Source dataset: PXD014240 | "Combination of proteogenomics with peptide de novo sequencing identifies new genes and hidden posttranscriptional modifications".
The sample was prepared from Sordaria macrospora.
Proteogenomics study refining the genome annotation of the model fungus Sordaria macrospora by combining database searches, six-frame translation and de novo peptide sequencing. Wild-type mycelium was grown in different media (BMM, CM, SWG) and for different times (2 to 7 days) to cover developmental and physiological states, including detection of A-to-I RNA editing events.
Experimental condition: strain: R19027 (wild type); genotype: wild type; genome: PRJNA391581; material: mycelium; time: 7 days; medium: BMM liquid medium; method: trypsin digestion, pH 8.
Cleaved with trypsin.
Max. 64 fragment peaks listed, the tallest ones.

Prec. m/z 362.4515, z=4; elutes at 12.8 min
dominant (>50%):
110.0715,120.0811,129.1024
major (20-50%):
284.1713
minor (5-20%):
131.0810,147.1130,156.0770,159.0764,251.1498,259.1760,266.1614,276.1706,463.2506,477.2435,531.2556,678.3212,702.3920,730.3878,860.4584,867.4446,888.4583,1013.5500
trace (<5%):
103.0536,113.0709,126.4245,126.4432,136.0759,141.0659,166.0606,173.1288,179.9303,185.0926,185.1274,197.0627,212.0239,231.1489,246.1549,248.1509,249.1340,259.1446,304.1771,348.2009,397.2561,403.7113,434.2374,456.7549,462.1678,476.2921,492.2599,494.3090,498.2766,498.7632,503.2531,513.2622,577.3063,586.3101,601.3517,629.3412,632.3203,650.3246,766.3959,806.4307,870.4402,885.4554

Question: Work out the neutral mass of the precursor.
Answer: Mass (neutral) 1445.777 Da, computed as (m/z − 1.00728) × 4.

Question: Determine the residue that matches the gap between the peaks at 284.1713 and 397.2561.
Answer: The residue mass of leucine or isoleucine (L/I) is 113.0841, which matches the gap of 113.0848.

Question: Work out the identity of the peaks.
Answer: 120.0811 is immonium F; 129.1024 is y1-H2O+; 110.0715 is immonium H; 284.1713 is y2+; 266.1614 is y2-H2O+; 147.1130 is y1+; 1013.5500 is y8+; 477.2435 is b8++; 131.0810 is int(GT-CO); 159.0764 is int(GT); 276.1706 is b2+; 251.1498 is int(IH); 586.3101 is y10++; 494.3090 is y4+; 403.7113 is b7++; 650.3246 is b6+; 456.7549 is y7++; 397.2561 is y3+; 259.1446 is b2-NH3+; 498.2766 is y8-H2O++; 434.2374 is b4+; 577.3063 is y10-H2O++; 498.7632 is y8-NH3++; 141.0659 is int(GT-H2O); 304.1771 is int(RF); 348.2009 is int(PIH)

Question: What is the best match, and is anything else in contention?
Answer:
1) FKGTTDRFPIHK: firm, 99%